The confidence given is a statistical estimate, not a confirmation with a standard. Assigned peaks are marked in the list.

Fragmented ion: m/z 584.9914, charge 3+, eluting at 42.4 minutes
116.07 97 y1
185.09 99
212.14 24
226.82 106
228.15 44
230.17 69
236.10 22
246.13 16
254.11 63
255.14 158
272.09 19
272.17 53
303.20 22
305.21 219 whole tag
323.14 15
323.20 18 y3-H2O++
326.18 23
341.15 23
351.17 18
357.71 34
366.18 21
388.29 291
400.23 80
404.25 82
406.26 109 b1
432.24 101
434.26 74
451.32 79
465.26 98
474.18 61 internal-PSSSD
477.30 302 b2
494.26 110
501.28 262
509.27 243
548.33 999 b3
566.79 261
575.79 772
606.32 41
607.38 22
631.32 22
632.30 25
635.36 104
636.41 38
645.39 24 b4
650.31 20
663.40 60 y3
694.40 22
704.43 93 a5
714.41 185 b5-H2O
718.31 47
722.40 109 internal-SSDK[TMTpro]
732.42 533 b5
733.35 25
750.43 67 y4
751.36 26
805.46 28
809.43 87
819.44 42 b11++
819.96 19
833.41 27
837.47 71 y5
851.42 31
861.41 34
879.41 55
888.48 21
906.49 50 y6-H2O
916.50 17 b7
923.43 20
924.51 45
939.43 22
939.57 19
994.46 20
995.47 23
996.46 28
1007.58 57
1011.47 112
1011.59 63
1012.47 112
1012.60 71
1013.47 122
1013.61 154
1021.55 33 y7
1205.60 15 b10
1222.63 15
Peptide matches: {"[TMTpro]-TAAPSPSSSDK[TMTpro]P": 0.99}
Chemical formula: C63[13C]14H127N15[15N]4O26 | Precursor error: -1.5 ppm | Matched intensity: 39% | Bond coverage: 10 of 11 | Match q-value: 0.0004 | Observed mass: 1751.952 Da

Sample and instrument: Proteins were proteolysed with trypsin. These spectra were measured on Orbitrap Fusion Lumos.